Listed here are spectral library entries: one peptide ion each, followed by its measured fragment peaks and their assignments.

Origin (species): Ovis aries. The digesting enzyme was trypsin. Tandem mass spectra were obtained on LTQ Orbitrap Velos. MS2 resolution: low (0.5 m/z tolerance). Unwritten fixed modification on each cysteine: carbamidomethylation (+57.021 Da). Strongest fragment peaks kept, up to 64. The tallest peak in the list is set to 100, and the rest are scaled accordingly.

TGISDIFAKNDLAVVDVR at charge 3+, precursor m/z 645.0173
• 272.1;7 "b3"
• 274.2;55 "y2"
• 389.3;15 "y3"
• 456.3;5 "b5-H2O"
• 471.4;5 "y4-NH3"
• 474.3;6 "b5"
• 488.3;62 "y4"
• 489.3;8 "y4 isotope"
• 541.4;5
• 542.4;9
• 543.4;4
• 548.6;5
• 564.6;4
• 569.4;6
• 572.7;5
• 576.4;4
• 580.9;4
• 581.9;21 "b11^2+"
• 587.4;100 "y5 or b6"
• 588.4;23
• 599.8;5
• 600.6;7 "y11^2+"
• 608.6;8
• 613.4;5
• 615.6;12
• 616.5;6
• 647.5;4
• 658.5;95 "y6"
• 659.5;19 "y6 isotope"
• 665.1;22 "b13-H2O^2+ or y12-H2O^2+"
• 666.5;4
• 674.0;35 "b13^2+ or y12^2+"
• 689.5;5
• 709.7;5
• 714.5;6
• 716.4;5 "b7-H2O"
• 723.4;15 "b14^2+"
• 724.2;10
• 728.6;4
• 730.2;6
• 734.5;11 "b7"
• 760.5;10
• 764.3;7
• 771.6;13 "y7"
• 772.7;8
• 776.3;5
• 779.7;5
• 787.7;16
• 788.6;8
• 801.6;4
• 802.7;5
• 805.5;13 "b8"
• 830.6;8 "b16^2+"
• 831.7;37 "y15^2+"
• 832.6;5
• 837.8;5
• 857.7;6
• 859.6;4
• 888.0;5 "y16^2+"
• 894.0;6
• 1000.7;4 "y9"
• 1162.8;7 "b11"
• 1163.8;5 "b11 isotope"
• 1346.9;6
Confidence in the match: firm, 99%

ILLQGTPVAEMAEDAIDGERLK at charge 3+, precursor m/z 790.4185
• 227.1;10 "b2"
• 242.2;7 "y2-H2O"
• 250.2;3
• 288.2;5
• 301.2;3
• 340.3;8 "b3"
• 355.2;3
• 357.3;3
• 367.3;3
• 383.3;4
• 400.3;3
• 456.2;3
• 468.5;4
• 480.4;4
• 528.3;3 "y4-NH3"
• 568.5;4
• 585.5;3
• 602.5;18 "y5"
• 608.6;6
• 609.5;3
• 618.6;3
• 626.6;4
• 647.5;3
• 703.8;5
• 707.0;3
• 715.4;15 "y20^3+"
• 717.4;8 "y6"
• 738.8;3 "y13^2+"
• 746.3;4
• 752.9;3
• 755.5;3
• 827.0;4 "b16^2+"
• 830.6;3 "y7"
• 842.0;4
• 868.1;5
• 872.6;33 "y16^2+"
• 875.7;5
• 882.3;3
• 901.7;4
• 923.0;9 "y17^2+"
• 933.7;3
• 942.7;8
• 951.7;100 "y18^2+"
• 952.5;6
• 962.3;3
• 991.7;4
• 998.0;5
• 1001.7;4
• 1007.0;22
• 1007.7;9
• 1015.9;35 "y19^2+"
• 1016.7;5
• 1037.1;3
• 1046.5;3
• 1048.4;3
• 1054.8;5
• 1063.4;13 "y20-H2O^2+ or y20-NH3^2+"
• 1064.5;3
• 1072.3;42 "y20^2+"
• 1073.1;4
• 1118.3;3
• 1123.8;4
• 1128.9;4
• 1180.9;4
Confidence in the match: firm, 99%

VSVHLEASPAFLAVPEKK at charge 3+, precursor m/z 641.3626
• 199.0;6
• 227.1;10
• 257.3;6 "y2-H2O"
• 275.2;31 "y2"
• 332.1;6
• 355.3;23
• 395.4;6 "a4"
• 423.3;9 "b4"
• 466.4;9 "y8^2+"
• 483.4;13 "y4-H2O"
• 500.4;7
• 501.4;85 "y4"
• 502.4;19 "y4 isotope"
• 516.3;6
• 518.5;6 "b5-H2O"
• 520.2;6
• 536.4;8 "b5"
• 546.4;12
• 550.4;6 "y10^2+"
• 556.1;13
• 561.1;7
• 568.6;6
• 569.7;8 "b11^2+"
• 570.5;10
• 578.0;8
• 579.5;9 "y16^3+"
• 582.5;7 "y5-H2O"
• 594.0;6 "y11^2+"
• 600.5;56 "y5"
• 601.4;18 "y5 isotope"
• 605.5;6
• 608.7;10 "y17^3+"
• 611.3;10
• 612.5;9
• 653.4;6
• 662.1;26 "b13^2+"
• 671.5;100 "y6"
• 672.5;29 "y6 isotope"
• 676.6;6
• 693.9;8 "y13^2+"
• 706.6;29
• 715.6;8
• 736.5;9 "b7"
• 737.4;6
• 750.7;22 "y14^2+"
• 753.6;23
• 784.5;42 "y7"
• 785.6;19 "y7 isotope"
• 805.5;19 "b8-H2O"
• 819.3;13 "y15^2+"
• 823.6;22 "b8"
• 824.6;7
• 825.8;7
• 840.6;15
• 853.5;9
• 854.7;8
• 892.4;7
• 897.4;9
• 931.7;21 "y8"
• 973.7;6 "b10-H2O"
• 991.6;46 "b10"
• 992.7;20 "b10 isotope"
• 1138.8;24 "b11"
• 1139.7;14 "b11 isotope"
Confidence in the match: firm, 99%